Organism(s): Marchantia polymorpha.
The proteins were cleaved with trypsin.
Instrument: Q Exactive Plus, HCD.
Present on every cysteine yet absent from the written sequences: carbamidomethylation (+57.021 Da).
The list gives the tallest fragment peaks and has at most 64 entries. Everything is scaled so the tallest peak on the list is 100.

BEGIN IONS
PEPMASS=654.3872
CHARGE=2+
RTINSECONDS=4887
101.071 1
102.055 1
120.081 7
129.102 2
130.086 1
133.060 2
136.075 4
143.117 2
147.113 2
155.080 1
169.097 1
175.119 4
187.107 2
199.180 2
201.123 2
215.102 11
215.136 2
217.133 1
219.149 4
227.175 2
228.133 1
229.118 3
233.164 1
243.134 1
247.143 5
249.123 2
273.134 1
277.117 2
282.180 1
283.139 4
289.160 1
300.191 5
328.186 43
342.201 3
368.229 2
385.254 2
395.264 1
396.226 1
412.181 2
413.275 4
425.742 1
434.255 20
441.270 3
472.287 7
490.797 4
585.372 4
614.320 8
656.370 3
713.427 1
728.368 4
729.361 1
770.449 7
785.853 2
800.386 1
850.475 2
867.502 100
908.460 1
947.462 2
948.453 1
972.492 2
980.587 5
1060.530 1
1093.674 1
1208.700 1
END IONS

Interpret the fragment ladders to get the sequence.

A neutral mass of 1306.760 Da follows from the precursor at m/z 654.3872 with charge 2+.

y fragments, read from the C-terminus, starting with one water and one proton (19.018):
y1 175.119: +156.101 = R
y3 385.254: +210.135 = a gap that may be L/I + P (this step gives no order)
y4 472.287: +87.033 = S
y5 585.372: +113.085 = L/I
y6 713.427: +128.055 = Q
y7 770.449: +57.022 = G
y8 867.502: +97.053 = P
y9 980.587: +113.085 = L/I
y10 1093.674: +113.087 = L/I
y11 1208.700: +115.026 = D
The gap from the last y ion to the whole peptide (MH+) is 99.07, which corresponds to V

b ladder (N-terminus first), start = proton (1.007):
b2 215.102: +214.095 = a gap that may be D + V (this step gives no order)
b3 328.186: +113.084 = L/I
b4 441.270: +113.084 = L/I

These singly charged ions give only part of the sequence: VDLLPGQLS<210.135>R. Mass does not tell L from I, so L stands for either.

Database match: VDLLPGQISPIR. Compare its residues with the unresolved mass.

PI accounts for the 210.135 gap (calc. 210.137).
Total: 1306.761 Da calculated, 1306.760 Da from the precursor.

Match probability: 99%
Peak identities:
101.071 → immonium Q
155.080 → int PG
175.119 → y1
187.107 → a2
199.180 → int LL-CO
201.123 → int IS
215.102 → b2
227.175 → int LL
229.118 → int DL
283.139 → int PGQ
300.191 → a3
328.186 → b3
342.201 → int DLL
368.229 → y3-NH3
385.254 → y3
396.226 → int LPGQ
413.275 → a4
425.742 → y8-NH3²⁺
434.255 → y8²⁺
441.270 → b4
472.287 → y4
490.797 → y9²⁺
585.372 → y5
713.427 → y6
770.449 → y7
850.475 → y8-NH3
867.502 → y8
980.587 → y9
1093.674 → y10
1208.700 → y11